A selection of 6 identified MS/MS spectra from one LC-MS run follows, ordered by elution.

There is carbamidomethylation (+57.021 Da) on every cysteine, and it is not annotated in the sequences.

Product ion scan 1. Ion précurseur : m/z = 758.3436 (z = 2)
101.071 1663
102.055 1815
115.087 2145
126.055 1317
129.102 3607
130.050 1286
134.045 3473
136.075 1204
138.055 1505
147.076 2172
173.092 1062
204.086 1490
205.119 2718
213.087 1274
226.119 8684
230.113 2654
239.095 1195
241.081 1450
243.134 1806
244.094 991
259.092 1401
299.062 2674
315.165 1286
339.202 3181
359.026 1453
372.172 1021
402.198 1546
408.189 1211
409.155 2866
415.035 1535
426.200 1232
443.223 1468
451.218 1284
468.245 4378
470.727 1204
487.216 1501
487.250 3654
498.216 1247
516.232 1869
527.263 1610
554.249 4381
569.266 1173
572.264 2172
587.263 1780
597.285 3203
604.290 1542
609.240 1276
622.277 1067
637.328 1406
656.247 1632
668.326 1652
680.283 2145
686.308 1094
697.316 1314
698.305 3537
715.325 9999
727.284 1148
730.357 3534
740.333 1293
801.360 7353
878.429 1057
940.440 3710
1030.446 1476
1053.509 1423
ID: [+42.0106]-TEKDAQPQLEEAD (prob. 90%)
Modified residues: acetylation on the N-terminus | Formula: C62H98N16O28 | Source protein: Rho GDP-dissociation inhibitor 2 (Arhgdib, Q61599) | Residues whose order the peaks leave open: T1-D4, P7-Q8, E10-A12
Fragment assignments:
101.071: immonium Q
102.055: immonium E
134.045: y1
315.165: KDA internal
339.202: PQL internal
443.223: KDAQ internal
468.245: PQLE internal
470.727: b8++
498.216: b4-H2O
516.232: b4
527.263: b9++
569.266: b5-H2O
587.263: b5
597.285: PQLEE internal
668.326: PQLEEA internal
686.308: y6-H2O
697.316: b6-H2O
698.305: b6-NH3
715.325: b6
801.360: y7
940.440: b8
1053.509: b9

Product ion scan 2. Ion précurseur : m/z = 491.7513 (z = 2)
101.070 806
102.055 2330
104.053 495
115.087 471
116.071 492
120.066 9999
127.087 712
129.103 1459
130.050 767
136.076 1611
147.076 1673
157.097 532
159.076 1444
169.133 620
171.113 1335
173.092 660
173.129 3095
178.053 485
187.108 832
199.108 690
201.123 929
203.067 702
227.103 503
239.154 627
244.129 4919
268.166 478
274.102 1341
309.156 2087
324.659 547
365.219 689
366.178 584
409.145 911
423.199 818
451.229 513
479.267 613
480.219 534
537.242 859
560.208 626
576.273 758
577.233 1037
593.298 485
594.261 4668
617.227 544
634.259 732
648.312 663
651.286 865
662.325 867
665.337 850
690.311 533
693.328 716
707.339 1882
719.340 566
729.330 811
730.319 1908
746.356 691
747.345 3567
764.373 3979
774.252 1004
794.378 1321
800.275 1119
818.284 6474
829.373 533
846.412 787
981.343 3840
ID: IGPPNNNGVT (prob. 98%)
Modified residues: none | Formula: C41H67N13O15 | Residues whose order the peaks leave open: I1-G2
Fragment assignments:
102.055: y1-H2O
120.066: y1
171.113: b2
201.123: y2-H2O
268.166: b3
309.156: PPN internal
365.219: b4
366.178: GPPN internal
423.199: PPNN internal
479.267: b5
537.242: PPNNN internal
576.273: b6-NH3
593.298: b6
594.261: PPNNNG internal
690.311: b7-NH3
707.339: b7
746.356: b8-H2O
747.345: b8-NH3
764.373: b8
794.378: y8-H2O
846.412: b9-NH3

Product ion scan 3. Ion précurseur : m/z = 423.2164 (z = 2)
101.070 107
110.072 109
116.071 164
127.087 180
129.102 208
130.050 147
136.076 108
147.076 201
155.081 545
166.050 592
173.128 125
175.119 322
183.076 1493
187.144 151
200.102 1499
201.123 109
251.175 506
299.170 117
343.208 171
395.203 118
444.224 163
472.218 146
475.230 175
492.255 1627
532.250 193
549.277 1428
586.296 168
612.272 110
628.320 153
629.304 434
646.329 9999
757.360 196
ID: AQPGPGYR (prob. 95%)
Modified residues: none | Formula: C37H56N12O11 | Source protein: TFG protein (Tfg, Q9Z1A1) | Residues whose order the peaks leave open: A1-Q2, G6-Y7
Fragment assignments:
101.070: immonium Q
127.087: PG-CO internal
136.076: immonium Y
155.081: PG internal
175.119: y1
183.076: b2-NH3
200.102: b2
395.203: y3
472.218: PGPGY internal
475.230: y4-NH3
492.255: y4
532.250: y5-NH3
549.277: y5
629.304: y6-NH3
646.329: y6
757.360: y7-NH3

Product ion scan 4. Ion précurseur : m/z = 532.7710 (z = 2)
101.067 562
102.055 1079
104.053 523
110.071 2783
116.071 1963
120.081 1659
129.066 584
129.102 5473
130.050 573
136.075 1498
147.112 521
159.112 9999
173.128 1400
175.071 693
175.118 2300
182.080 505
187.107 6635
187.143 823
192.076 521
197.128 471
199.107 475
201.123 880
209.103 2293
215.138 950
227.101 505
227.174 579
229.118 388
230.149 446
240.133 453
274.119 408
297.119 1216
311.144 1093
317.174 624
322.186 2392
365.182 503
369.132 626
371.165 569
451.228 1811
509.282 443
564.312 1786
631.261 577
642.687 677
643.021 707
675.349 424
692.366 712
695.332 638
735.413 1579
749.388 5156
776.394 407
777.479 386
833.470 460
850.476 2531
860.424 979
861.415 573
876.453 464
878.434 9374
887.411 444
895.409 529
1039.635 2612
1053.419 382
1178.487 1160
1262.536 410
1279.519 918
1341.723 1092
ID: SVEGQLEFR (prob. 99%)
Modified residues: none | Formula: C46H73N13O16 | Residues whose order the peaks leave open: S1-V2
Fragment assignments:
102.055: immonium E
120.081: immonium F
159.112: a2
175.118: y1
187.107: b2
201.123: VE-CO internal
229.118: VE internal
322.186: y2
451.228: y3
564.312: y4
675.349: y5-NH3
692.366: y5
749.388: y6
860.424: y7-H2O
878.434: y7

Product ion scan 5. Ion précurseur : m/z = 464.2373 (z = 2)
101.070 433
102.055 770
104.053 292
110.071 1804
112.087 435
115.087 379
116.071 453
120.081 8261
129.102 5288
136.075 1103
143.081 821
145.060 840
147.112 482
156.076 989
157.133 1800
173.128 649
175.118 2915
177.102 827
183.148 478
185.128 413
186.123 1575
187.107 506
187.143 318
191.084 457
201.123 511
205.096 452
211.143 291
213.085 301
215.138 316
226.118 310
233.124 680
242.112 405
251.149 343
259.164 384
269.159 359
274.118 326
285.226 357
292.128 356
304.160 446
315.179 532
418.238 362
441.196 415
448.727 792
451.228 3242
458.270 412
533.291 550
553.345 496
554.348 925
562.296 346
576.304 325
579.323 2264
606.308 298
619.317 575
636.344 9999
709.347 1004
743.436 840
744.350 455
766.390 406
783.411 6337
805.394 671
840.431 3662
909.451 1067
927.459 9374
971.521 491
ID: SGFGKFER (prob. 99%)
Modified residues: none | Formula: C42H62N12O12 | Residues whose order the peaks leave open: none
Fragment assignments:
102.055: immonium E
112.087: immonium R-NH3
120.081: immonium F
145.060: b2
175.118: y1
177.102: GF-CO internal
186.123: GK internal
205.096: GF internal
274.118: b3-H2O
292.128: b3
304.160: y2
451.228: y3
562.296: y4-NH3
579.323: y4
619.317: y5-NH3
636.344: y5
766.390: y6-NH3
783.411: y6
840.431: y7
927.459: p

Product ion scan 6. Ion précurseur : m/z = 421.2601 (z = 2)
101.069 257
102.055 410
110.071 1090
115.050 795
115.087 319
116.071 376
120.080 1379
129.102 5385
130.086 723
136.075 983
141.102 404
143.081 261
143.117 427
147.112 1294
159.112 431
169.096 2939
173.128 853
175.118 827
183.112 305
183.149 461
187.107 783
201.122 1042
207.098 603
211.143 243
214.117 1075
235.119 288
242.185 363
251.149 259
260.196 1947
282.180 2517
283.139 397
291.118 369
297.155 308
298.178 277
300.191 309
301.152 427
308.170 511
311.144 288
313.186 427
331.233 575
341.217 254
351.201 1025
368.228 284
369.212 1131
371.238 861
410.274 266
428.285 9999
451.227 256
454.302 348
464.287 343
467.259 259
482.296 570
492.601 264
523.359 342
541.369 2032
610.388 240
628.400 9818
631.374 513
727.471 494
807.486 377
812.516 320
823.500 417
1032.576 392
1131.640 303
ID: GGVSLPALK (prob. 99%)
Modified residues: none | Formula: C38H68N10O11 | Residues whose order the peaks leave open: none
Fragment assignments:
115.050: b2
129.102: y1-H2O
130.086: y1-NH3
141.102: PA-CO internal
147.112: y1
159.112: VS-CO internal
169.096: PA internal
173.128: SL-CO internal
183.112: SL-H2O internal
183.149: LP-CO internal
187.107: VS internal
201.122: SL internal
211.143: LP internal
214.117: b3
242.185: y2-H2O
260.196: y2
282.180: LPA internal
283.139: b4-H2O
300.191: VSL internal
301.152: b4
331.233: y3
369.212: SLPA internal
410.274: y4-H2O
428.285: y4
541.369: y5
610.388: y6-H2O
628.400: y6
727.471: y7

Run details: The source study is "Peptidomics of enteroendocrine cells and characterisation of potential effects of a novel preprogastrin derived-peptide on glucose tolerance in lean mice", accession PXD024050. Origin (species): Mus musculus. No protease was added before measurement. Spectra were acquired on Q Exactive.